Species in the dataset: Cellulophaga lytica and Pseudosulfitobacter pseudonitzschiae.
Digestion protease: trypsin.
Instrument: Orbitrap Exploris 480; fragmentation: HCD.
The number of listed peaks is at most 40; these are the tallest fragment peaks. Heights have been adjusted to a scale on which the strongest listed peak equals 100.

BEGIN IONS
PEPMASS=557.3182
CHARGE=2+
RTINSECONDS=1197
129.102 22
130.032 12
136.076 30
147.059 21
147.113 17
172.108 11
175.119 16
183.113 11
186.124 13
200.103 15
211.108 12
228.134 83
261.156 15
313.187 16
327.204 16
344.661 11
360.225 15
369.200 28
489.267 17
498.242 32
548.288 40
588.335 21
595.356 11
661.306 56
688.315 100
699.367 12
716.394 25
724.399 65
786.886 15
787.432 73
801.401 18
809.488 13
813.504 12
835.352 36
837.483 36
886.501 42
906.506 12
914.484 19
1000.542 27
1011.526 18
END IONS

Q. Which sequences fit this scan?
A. INVAQVEVNK, very strong, 99%

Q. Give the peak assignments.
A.
147.113,y(1)
261.156,y(2)
360.225,y(3)
489.267,y(4)
588.335,y(5)
716.394,y(6)
787.432,y(7)
886.501,y(8)
1000.542,y(9)
228.134,b(2)
327.204,b(3)
129.102,y(1)-H2O
699.367,y(6)-NH3
211.108,b(2)-NH3
Likely also present: QALLPEDAEK (2+, m/z 557.29): b(2) 200.103, b(3) 313.187, y(6) 688.315, y(7) 801.401, y(8) 914.484